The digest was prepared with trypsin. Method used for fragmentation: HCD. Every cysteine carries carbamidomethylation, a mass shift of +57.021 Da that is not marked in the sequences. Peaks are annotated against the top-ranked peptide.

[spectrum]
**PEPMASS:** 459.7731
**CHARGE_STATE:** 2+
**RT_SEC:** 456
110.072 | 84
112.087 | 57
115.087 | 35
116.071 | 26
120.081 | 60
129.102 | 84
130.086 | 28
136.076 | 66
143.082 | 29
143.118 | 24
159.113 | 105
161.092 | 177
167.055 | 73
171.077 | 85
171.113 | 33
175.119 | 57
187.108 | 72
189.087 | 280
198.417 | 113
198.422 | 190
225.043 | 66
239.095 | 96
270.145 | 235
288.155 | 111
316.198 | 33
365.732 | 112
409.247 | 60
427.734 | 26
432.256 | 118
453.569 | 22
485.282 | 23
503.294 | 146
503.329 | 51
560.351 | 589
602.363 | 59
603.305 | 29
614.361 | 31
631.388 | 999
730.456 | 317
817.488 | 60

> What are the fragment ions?
112.087 (R-NH3 immonium), 129.102 (y1-H2O), 130.086 (y1-NH3), 143.118 (internal-VA-CO), 159.113 (internal-SV-CO), 161.092 (a2), 171.077 (b2-H2O), 171.113 (internal-VA), 187.108 (internal-SV), 189.087 (b2), 270.145 (b3-H2O), 288.155 (b3), 316.198 (y6++), 365.732 (y7++), 409.247 (y8++), 503.329 (y4), 560.351 (y5), 614.361 (y6-NH3), 631.388 (y6), 730.456 (y7), 817.488 (y8)

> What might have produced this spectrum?
TSVAGTVRK (firm)

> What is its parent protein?
NAD-dependent protein deacetylase sirtuin-1 (SIRT1, Q96EB6), residues 614 to 622.

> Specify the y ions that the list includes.
y4, y5, y6, y7 and y8.

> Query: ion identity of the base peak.
m/z 631.388, ion y6, the last 6 residues (AGTVRK), charge 1+.

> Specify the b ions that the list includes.
b2 and b3.